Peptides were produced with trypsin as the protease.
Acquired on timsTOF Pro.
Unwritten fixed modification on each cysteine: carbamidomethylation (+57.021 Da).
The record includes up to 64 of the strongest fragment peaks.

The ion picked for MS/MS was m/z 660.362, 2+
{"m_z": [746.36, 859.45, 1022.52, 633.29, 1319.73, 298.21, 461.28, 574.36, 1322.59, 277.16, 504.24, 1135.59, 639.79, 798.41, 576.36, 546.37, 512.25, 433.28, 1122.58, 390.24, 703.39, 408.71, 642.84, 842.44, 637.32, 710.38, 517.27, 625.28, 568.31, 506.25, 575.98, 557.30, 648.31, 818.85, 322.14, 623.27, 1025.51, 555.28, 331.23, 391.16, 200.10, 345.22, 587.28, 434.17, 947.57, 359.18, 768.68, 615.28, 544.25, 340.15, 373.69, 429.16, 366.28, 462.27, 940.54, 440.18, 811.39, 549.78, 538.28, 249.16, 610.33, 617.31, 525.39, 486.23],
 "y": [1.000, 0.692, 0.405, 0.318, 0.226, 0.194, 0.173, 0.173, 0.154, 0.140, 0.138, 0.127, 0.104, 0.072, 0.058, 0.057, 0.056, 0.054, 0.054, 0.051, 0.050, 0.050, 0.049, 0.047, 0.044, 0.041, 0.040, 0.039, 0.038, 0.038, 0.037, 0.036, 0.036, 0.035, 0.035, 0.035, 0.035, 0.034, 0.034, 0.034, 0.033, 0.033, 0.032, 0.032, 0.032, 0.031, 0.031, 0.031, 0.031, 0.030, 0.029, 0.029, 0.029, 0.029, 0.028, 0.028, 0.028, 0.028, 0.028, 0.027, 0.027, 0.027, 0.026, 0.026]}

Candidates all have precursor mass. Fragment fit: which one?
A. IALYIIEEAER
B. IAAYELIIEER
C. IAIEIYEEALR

Choose A, IALYIIEEAER.

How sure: 0.99
Assigned peaks: 746.36 = y6 | 859.45 = y7 | 1022.52 = y8 | 633.29 = y5 | 1319.73 = precursor | 298.21 = b3 | 461.28 = b4 | 574.36 = b5 | 504.24 = y4 | 1135.59 = y9 | 546.37 = a5 | 390.24 = int(LYI) | 842.44 = y7-NH3 | 568.31 = y9 2+ | 615.28 = y5-H2O | 373.69 = y6 2+ | 486.23 = y4-H2O